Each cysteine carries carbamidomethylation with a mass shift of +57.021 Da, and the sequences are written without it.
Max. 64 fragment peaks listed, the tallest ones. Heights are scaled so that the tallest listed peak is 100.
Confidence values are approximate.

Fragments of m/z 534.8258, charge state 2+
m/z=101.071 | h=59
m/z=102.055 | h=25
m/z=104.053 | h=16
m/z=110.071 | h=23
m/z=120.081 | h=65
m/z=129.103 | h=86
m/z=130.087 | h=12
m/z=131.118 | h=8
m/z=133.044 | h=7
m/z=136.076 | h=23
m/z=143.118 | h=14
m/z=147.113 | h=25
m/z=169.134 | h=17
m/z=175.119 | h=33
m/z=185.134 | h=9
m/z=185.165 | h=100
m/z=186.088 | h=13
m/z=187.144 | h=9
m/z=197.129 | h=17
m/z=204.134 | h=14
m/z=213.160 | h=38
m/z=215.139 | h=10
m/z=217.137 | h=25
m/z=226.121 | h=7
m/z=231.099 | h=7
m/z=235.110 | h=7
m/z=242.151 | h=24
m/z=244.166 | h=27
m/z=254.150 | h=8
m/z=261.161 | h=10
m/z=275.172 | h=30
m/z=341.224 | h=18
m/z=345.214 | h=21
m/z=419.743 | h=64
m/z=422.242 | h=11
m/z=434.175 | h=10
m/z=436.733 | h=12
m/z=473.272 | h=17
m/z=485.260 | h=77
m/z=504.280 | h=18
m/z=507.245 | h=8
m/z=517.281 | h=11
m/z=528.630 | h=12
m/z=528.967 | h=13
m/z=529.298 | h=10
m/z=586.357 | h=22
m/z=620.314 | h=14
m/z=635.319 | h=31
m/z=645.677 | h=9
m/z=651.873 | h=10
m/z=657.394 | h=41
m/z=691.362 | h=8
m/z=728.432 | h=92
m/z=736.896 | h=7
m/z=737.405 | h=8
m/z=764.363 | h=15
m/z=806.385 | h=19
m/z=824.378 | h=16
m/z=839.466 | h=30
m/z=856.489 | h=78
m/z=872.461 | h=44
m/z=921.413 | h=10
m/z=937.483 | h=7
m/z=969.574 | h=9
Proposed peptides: {"VLQAALQTPK": "99%"}
PTMs: none; Formula: C48H85N13O14; Theoretical neutral mass: 1067.6339 Da; Mass error: +2.9 ppm; Share of listed intensity explained: 47%; Measured neutral mass: 1067.637 Da; Specificity: one end was not made by the enzyme
Peak identities: 185.165: a2 | 728.432: y7 | 129.103: y1-18 | 856.489: y8 | 419.743: y8-18^2+ | 101.071: imm Q | 657.394: y6 | 213.160: b2 | 839.466: y8-17 | 244.166: y2 | 147.113: y1 | 586.357: y5 | 345.214: y3 | 473.272: y4 | 130.087: y1-17 | 969.574: y9

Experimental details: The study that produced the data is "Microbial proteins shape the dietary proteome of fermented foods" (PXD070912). The sample: material: tempeh; extract: SDS lysate, S-Trap tryptic peptides. Peptides were produced with trypsin as the protease. Setup: Orbitrap Exploris 480, HCD.